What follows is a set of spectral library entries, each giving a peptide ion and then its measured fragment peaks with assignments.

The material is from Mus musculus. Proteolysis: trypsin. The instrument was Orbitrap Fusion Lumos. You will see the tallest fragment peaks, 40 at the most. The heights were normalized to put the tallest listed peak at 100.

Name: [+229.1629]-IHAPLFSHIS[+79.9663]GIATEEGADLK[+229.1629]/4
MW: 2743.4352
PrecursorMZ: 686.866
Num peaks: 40
102.0548 13 Imm-E
110.0711 8 Imm-H
201.1230 9
230.1699 19 tag ion
231.0972 7 TE internal
241.0816 6
244.0925 7 GAD internal
343.2541 11 b1
376.2754 100 y1
480.3128 13 b2
489.3595 62 y2
518.9509 7
523.3179 18
551.3499 23 b3
552.8289 8
557.8216 8 b8-H2O++
566.8264 12 b8++
604.3865 63 y3
623.3707 14 b9++
657.8794 15 b10-H3PO4++
675.4236 12 y4
728.9348 22
732.4450 26 y5
742.9321 22 b12-H3PO4++
777.9230 18
778.4501 14 b13-H3PO4++
778.9514 16 b13-H3PO4++ isotope
791.9205 19 b12++
819.9688 22
827.4387 13 b13++
861.4872 7 y6
868.9572 19 b14-H2O++
884.4896 7
884.9917 9
893.4955 10 b15-H3PO4++
908.5548 7 b6
933.9797 7
958.5173 6
987.0283 8
995.5867 8 b7
Reliability: almost certain, 98%

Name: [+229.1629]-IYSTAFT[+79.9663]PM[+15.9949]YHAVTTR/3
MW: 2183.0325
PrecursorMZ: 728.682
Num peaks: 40
102.0548 17
110.0711 32 Imm-H
120.0806 59 Imm-F
175.1186 32 y1
181.0969 18
230.1698 99 tag ion
315.2594 22 a1
342.6928 25 y6++
343.2540 39 b1
376.2754 62
377.2138 20 y3
433.2968 58
448.2754 17
476.2819 23 y4
506.3174 24 b2
514.2690 30 y9-CH4SO++
519.3123 35
532.8022 30
546.2684 28 y9++
546.7999 16
547.3193 75 y5
593.3494 18 b3
635.3561 60
674.6923 27
675.0271 98
676.3862 19 b4-H2O
684.3787 57 y6
694.3973 49 b4
696.0266 27 parent-H3PO4+++
696.3600 89
698.3716 22
764.3979 16
765.4338 100 b5
845.4395 23
847.4406 53 y7
912.5012 31 b6
930.4797 20 y8-CH4SO
973.4926 15
995.5392 70 b7-H3PO4
1027.5302 32 y9-CH4SO
Reliability: almost certain, 99%